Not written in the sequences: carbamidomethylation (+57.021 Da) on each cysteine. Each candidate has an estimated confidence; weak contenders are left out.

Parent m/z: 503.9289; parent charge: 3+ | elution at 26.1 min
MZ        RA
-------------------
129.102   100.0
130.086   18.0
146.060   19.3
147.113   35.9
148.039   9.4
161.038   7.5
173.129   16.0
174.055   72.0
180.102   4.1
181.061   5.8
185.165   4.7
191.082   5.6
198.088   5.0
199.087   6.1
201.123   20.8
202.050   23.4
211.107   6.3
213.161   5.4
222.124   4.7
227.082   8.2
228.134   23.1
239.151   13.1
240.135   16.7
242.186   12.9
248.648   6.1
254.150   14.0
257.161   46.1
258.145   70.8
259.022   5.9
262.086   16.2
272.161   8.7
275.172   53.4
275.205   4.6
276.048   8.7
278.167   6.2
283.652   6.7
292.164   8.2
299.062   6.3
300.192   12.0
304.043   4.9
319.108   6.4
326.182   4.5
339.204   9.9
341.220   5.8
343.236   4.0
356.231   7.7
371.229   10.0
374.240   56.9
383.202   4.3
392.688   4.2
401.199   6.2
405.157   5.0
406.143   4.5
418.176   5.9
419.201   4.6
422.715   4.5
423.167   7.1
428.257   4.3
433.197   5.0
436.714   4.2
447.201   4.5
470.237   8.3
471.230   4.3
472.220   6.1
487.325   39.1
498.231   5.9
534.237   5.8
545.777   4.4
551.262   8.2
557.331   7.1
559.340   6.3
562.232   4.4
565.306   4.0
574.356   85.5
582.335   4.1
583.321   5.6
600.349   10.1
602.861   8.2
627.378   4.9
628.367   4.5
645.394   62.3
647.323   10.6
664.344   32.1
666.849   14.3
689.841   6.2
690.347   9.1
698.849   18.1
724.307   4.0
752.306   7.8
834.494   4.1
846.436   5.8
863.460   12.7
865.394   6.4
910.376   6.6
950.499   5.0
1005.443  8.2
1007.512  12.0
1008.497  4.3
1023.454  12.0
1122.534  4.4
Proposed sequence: IKNM[+15.9949]GSW[+31.9898]ASLVQK, 0.90
Chemical formula: C65H108N18O21S
Error: -0.6 ppm
Share of listed intensity explained: 65%
Cleavages seen: 12 of 12
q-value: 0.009
Source protein: Bromodomain-containing protein 4 (BRD4, O60885)
Protein positions: 1196-1208
Taxon: Homo sapiens
Observed mass: 1508.765 Da
What each peak is:
129.10 y1-H2O
574.36 y5
258.15 y2-NH3
645.39 y6
374.24 y3
275.17 y2
257.16 y2-H2O
487.33 y4
147.11 y1
228.13 internal VQ
201.12 internal SL
698.85 y12++
130.09 y1-NH3
262.09 internal NM[+15.9949]
173.13 internal SL-CO
666.85 y12-CH4SO++
254.15 internal ASL-H2O
242.19 b2
863.46 y7
1023.45 b9
300.19 internal SLV
1007.51 y9
647.32 b6
371.23 internal ASLV
339.20 b3-NH3
690.35 y12-H2O++ iso1
272.16 internal ASL
1005.44 b9-H2O
356.23 b3
557.33 y5-NH3
319.11 internal NM[+15.9949]G
865.39 b7
689.84 y12-H2O++
846.44 y7-NH3
341.22 internal LVQ
583.32 b6-CH4SO
213.16 internal LV
950.50 y8
433.20 b7++
627.38 y6-H2O
185.17 internal LV-CO
447.20 internal KNM[+15.9949]G
628.37 y6-NH3

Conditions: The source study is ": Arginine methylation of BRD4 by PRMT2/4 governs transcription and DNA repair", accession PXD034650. Sample from Homo sapiens. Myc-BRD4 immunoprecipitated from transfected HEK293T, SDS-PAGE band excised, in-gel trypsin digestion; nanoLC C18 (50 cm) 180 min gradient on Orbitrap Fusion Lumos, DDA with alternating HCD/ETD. Experimental condition: strain: HEK293T; material: Myc-BRD4 immunoprecipitate gel band; genotype: overexpression of Myc-BRD4. The proteins were cleaved with trypsin. The measurements used Orbitrap Fusion Lumos as the mass spectrometer and HCD for fragmentation.